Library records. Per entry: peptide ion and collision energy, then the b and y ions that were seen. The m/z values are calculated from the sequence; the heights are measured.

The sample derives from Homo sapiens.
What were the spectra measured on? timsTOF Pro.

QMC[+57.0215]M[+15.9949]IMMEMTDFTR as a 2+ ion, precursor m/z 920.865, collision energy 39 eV
- 276.1666 | 63 y2;
- 538.2620 | 60 y4;
- 567.1724 | 97 b4;
- 639.3097 | 83 y5;
- 680.2565 | 70 b5;
- 770.3502 | 46 y6;
- 1161.4738 | 100 y9;
- 1274.5577 | 56 y10

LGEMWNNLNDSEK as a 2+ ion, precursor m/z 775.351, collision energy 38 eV
- 300.1554 | 83 b3;
- 363.1874 | 82 y3;
- 431.1959 | 100 b4;
- 592.2573 | 70 y5;
- 705.3414 | 52 y6;
- 819.3843 | 75 y7;
- 933.4272 | 59 y8;
- 1119.5065 | 72 y9;
- 1250.5470 | 32 y10;
- 1436.6111 | 74 y12

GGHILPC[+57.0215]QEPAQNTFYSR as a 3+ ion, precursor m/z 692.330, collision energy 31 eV
- 252.1091 | 16 b3;
- 262.1510 | 25 y2;
- 365.1932 | 44 b4;
- 368.1840 | 40 b7 2+;
- 394.1903 | 22 y6 2+;
- 425.2143 | 11 y3;
- 432.2133 | 29 b8 2+;
- 458.2196 | 20 y7 2+;
- 478.2773 | 89 b5;
- 493.7382 | 33 y8 2+;
- 496.7346 | 43 b9 2+;
- 542.2645 | 46 y9 2+;
- 545.2609 | 29 b10 2+;
- 572.2827 | 37 y4;
- 575.3300 | 18 b6;
- 580.7795 | 22 b11 2+;
- 606.7858 | 27 y10 2+;
- 644.8088 | 31 b12 2+;
- 673.3304 | 62 y5;
- 735.3607 | 38 b7;
- 787.3734 | 60 y6;
- 799.3568 | 40 y13 2+;
- 825.8883 | 12 b15 2+;
- 855.8989 | 17 y14 2+;
- 863.4193 | 40 b8;
- 915.4319 | 68 y7;
- 986.4690 | 37 y8;
- 992.4619 | 19 b9;
- 1083.5217 | 100 y9;
- 1160.5518 | 10 b11;
- 1212.5643 | 20 y10;
- 1340.6229 | 9 y11

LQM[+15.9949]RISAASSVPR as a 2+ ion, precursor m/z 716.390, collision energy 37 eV
- 272.1717 | 10 y2;
- 371.2401 | 19 y3;
- 458.2722 | 11 y4;
- 545.2864 | 5 b4;
- 545.3042 | 7 y5;
- 616.3413 | 6 y6;
- 658.3705 | 6 b5;
- 687.3784 | 9 y7;
- 745.4025 | 6 b6;
- 774.4105 | 31 y8;
- 816.4396 | 3 b7;
- 887.4767 | 7 b8;
- 887.4945 | 7 y9;
- 1061.5408 | 100 b10;
- 1160.6093 | 27 b11